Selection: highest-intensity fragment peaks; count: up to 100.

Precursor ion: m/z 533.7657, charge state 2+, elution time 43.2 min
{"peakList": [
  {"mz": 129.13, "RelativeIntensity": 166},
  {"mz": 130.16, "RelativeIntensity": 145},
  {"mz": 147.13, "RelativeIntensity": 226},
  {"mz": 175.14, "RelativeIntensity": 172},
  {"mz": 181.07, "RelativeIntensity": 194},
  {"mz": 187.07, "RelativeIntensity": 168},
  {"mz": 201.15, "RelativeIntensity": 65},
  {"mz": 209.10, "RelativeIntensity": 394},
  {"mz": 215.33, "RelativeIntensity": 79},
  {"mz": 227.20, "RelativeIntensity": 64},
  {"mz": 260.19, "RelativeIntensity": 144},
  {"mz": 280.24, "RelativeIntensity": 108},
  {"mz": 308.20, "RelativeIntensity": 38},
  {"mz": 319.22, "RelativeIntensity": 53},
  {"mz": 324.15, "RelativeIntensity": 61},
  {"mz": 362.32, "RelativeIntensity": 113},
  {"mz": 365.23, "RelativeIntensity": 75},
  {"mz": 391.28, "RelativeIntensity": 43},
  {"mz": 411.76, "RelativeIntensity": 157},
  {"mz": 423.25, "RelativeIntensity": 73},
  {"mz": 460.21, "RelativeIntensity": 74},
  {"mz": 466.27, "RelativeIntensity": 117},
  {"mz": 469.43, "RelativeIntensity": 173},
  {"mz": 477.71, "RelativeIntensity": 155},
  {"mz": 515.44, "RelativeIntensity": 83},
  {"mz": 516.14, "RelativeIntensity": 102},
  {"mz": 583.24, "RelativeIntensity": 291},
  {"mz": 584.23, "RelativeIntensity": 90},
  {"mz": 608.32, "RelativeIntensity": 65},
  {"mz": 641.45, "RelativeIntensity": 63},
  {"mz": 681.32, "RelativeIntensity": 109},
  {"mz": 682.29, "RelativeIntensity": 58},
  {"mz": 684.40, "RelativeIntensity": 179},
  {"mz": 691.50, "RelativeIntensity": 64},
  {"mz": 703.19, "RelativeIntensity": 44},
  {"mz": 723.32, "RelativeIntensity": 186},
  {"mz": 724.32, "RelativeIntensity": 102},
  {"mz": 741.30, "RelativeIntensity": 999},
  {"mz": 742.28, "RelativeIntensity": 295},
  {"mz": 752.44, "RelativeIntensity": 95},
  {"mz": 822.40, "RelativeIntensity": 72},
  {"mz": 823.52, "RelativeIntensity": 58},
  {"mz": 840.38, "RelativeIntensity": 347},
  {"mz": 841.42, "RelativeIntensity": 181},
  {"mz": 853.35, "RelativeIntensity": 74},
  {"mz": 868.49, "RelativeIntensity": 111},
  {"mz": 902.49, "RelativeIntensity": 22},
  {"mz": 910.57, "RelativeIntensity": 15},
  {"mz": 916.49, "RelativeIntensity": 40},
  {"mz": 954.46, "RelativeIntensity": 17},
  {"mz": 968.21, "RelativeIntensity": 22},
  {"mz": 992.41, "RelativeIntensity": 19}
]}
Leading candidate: EPVGTC[+57.0215]YLK (almost certain)
PTMs: carbamidomethylation on C6; Intensity explained: 65%; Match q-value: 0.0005; Protein: Integrin alpha V (itgav, Q3LTM3); Residues: 149-157; Protein's organism: Danio rerio; Measured neutral mass: 1065.517 Da
Labelled peaks:
y1-18 129.13
y1 147.13
b2-18 209.10
b2 227.20
y2 260.19
b3-18 308.20
y6-18^2 362.32
b4-18 365.23
y7-18^2 411.76
y3 423.25
y8-18^2 460.21
b5-18 466.27
y8^2 469.43
y4 583.24
y4 isotope 584.23
y5 684.40
y6-18 723.32
y6 741.30
y6 isotope 742.28
y7-18 822.40
y7 840.38
y7 isotope 841.42
b8-18 902.49

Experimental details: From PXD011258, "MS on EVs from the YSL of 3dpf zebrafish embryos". The sample derives from Danio rerio. Sample conditions: material: extracellular vesicles. enzyme=trypsin. MS instrument: LTQ Orbitrap | fragmentation: HCD. Fragment masses are of low resolution, good to about 0.5 m/z.